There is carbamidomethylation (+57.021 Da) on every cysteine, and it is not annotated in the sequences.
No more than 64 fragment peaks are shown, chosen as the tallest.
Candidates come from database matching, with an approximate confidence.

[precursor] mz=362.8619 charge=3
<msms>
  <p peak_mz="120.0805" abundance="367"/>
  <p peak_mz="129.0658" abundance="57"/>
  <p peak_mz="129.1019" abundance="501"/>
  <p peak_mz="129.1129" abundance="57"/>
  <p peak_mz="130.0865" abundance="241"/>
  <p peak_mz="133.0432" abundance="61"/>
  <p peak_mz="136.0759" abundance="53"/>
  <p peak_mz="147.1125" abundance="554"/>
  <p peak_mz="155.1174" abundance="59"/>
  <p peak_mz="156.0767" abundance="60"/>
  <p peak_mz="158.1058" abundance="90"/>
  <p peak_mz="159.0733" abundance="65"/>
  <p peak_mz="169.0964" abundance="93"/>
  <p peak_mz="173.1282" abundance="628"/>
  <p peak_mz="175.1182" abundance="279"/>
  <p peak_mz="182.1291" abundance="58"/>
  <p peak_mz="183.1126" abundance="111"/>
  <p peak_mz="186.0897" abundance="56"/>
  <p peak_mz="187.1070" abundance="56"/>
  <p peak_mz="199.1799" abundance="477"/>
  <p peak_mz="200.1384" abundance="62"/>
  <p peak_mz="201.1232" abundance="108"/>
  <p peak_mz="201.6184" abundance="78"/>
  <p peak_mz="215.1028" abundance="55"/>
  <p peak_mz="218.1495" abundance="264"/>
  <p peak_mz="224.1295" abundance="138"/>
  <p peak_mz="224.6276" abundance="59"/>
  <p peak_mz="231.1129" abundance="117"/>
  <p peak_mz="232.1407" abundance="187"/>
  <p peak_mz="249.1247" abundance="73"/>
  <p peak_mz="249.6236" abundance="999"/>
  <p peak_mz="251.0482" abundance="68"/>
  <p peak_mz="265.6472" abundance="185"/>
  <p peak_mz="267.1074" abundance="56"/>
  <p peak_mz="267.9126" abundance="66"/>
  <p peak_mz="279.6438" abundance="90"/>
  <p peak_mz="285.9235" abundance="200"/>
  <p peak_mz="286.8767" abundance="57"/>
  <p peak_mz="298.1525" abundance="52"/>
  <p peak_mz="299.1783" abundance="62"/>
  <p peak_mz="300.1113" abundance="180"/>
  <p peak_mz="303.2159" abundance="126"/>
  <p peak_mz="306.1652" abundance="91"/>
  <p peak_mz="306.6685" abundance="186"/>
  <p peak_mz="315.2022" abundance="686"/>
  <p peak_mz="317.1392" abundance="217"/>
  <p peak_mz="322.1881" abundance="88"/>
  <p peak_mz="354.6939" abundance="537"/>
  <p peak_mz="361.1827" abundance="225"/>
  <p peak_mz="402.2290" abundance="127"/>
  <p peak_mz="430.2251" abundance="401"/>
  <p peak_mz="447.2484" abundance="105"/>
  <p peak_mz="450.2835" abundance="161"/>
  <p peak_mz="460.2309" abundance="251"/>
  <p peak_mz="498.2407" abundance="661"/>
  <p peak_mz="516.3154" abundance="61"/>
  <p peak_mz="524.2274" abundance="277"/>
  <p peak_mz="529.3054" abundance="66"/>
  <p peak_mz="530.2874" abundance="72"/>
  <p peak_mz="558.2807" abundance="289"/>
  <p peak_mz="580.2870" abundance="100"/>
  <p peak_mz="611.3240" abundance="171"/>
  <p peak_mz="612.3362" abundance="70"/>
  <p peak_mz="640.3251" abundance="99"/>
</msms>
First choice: CRIQVDPAK, 65% or CRLQVDPAK, 35%
I/L variants: identical fragment masses.
Labelled peaks (best match): y1-18 = 129.1019; imm R = 129.1129; y1-17 = 130.0865; a1 = 133.0432; y1 = 147.1125; y3(2+) = 158.1058; b2(2+) = 159.0733; y2-18 = 200.1384; y2-17 = 201.1232; y2 = 218.1495; b4(2+) = 279.6438; b2-17 = 300.1113; y3 = 315.2022; b2 = 317.1392; a3 = 402.2290; b3 = 430.2251; a4 = 530.2874; b4 = 558.2807; b5-17 = 640.3251

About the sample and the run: For digestion, trypsin was used. Instrument for these spectra: Q Exactive HF.